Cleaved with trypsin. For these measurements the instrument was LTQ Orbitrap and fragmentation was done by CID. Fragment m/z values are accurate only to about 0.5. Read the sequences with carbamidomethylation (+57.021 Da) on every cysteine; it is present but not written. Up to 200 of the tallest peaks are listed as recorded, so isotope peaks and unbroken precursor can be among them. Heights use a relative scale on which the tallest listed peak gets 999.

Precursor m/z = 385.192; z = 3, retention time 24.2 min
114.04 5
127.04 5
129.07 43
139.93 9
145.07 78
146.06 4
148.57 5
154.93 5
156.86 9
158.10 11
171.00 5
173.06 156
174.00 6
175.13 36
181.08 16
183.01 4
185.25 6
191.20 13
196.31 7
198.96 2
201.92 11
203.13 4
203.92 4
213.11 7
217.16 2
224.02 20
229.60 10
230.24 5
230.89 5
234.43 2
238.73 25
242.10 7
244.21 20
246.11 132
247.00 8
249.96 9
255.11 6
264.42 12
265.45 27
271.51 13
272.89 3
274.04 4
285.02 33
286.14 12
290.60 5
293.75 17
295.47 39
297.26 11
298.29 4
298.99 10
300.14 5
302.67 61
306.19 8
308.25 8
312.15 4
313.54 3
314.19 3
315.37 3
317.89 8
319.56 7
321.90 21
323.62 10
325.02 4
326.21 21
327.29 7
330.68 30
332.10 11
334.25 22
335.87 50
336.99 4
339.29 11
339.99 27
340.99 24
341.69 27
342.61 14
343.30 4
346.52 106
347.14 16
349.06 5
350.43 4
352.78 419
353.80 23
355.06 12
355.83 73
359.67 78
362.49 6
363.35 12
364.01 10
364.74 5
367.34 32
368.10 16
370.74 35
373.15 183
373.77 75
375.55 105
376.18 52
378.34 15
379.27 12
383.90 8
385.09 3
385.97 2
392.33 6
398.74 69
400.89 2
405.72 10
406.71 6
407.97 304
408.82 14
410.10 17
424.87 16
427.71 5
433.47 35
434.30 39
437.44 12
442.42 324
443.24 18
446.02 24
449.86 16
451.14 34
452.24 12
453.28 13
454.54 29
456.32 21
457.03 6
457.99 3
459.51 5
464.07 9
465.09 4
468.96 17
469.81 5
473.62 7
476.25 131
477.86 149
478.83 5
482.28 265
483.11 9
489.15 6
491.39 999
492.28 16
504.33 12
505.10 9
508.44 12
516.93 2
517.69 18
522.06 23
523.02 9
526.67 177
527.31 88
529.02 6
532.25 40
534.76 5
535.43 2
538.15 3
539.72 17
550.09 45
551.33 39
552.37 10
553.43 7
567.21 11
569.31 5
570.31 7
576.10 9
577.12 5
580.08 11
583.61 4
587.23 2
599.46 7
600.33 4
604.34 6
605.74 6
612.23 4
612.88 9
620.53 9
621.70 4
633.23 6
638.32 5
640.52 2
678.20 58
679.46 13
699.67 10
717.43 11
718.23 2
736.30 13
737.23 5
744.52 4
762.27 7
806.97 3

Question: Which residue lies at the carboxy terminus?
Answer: Residue: arginine (R).

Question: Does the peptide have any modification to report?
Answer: Yes, it has phosphorylation on S3.

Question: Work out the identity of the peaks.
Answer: 145.07 [a2], 173.06 [b2], 175.13 [y1], 246.11 [y2], 302.67 [y5^2], 339.99 [b3], 352.78 [precursor-98^3], 407.97 [y7^2], 442.42 [y8-98^2], 476.25 [y4], 477.86 [y9-98^2], 491.39 [y8^2], 526.67 [y9^2], 550.09 [b5], 678.20 [b6]

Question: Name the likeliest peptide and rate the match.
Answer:
1. TAS[+79.9663]PLKTEAR (confidence 99%)